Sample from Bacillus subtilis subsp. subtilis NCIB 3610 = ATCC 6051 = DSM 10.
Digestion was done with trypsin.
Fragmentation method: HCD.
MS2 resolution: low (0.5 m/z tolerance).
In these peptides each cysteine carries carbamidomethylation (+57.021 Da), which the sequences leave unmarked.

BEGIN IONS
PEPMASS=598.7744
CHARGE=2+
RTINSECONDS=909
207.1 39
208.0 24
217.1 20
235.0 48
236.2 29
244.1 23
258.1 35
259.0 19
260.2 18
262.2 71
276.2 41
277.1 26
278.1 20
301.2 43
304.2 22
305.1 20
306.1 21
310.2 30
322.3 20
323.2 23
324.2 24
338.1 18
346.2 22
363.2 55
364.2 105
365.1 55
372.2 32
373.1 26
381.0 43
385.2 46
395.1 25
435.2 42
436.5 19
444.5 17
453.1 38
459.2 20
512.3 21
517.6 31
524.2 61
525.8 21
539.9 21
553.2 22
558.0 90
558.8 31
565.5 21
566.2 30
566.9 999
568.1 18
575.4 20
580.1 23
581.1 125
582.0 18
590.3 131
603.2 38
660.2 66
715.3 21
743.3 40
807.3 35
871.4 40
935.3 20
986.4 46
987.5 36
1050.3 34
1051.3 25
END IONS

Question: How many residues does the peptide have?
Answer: Peptide length = 10 residues.

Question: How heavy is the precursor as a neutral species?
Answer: That works out to 1195.534 Da: (m/z − 1.00728) × 2.

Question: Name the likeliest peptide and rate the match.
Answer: RVESMGM[Oxidation]QDK (85%); else RVESM[Oxidation]GMQDK (15%)

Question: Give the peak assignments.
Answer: 244.1 is y2-H2O, 262.2 is y2, 372.2 is y3-H2O, 385.2 is b3, 603.2 is b5, 660.2 is b6, 807.3 is b7, 935.3 is b8, 1050.3 is b9, 1051.3 is b9 iso1